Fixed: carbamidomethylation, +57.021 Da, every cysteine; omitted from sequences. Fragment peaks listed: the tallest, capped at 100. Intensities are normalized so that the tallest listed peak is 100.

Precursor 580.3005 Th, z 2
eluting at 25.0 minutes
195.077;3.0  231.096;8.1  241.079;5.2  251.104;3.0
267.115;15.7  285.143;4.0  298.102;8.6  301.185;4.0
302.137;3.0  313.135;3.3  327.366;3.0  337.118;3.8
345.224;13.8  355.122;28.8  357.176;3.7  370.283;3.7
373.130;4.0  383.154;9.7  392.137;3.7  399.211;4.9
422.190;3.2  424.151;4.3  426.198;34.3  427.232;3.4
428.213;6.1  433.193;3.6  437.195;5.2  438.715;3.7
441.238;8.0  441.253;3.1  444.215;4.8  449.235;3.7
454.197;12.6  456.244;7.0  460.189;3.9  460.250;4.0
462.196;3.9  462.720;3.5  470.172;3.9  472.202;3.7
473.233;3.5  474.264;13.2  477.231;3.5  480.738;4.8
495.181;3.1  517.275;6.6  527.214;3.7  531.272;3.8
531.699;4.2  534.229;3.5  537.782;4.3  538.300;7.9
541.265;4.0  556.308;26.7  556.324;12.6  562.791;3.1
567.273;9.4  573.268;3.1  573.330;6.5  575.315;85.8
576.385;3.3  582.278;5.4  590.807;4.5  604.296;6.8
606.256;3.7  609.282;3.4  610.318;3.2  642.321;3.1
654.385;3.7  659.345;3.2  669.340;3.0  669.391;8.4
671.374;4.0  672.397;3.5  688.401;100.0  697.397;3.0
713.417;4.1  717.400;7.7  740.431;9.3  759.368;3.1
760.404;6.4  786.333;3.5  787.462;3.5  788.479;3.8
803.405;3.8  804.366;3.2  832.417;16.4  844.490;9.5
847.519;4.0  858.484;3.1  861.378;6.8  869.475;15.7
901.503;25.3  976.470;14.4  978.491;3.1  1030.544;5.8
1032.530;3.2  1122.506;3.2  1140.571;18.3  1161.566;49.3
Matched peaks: a2+ 231.10 | b2-H2O+ 241.08 | b3-H2O+ 298.10 | y3+ 345.22 | b4-H2O+ 355.12 | b4+ 373.13 | b5-H2O+ 454.20 | b5+ 472.20 | y4+ 474.26 | b6-H2O+ 567.27 | y5+ 575.32 | y6-NH3+ 671.37 | y6+ 688.40 | y7+ 787.46 | y8+ 844.49 | y9+ 901.50 | y10+ 1030.54
What it could be:
* EEGGVLTEAVR (99%)
Mods: none | Formula: C48H82N14O19 | Protein: Chaperone protein ClpB (clpB, Q57B27) | Observed mass: 1158.586 Da | Residues whose order the peaks leave open: A9-R11

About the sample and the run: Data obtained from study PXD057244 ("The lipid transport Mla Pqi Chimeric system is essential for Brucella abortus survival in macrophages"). The material is from Brucella abortus. Conditions of this sample: material: cell lysate; extract: Strep-tag affinity pull-down of MpcA (MagStrep XT beads). Cleaved with trypsin. Measured on timsTOF Pro.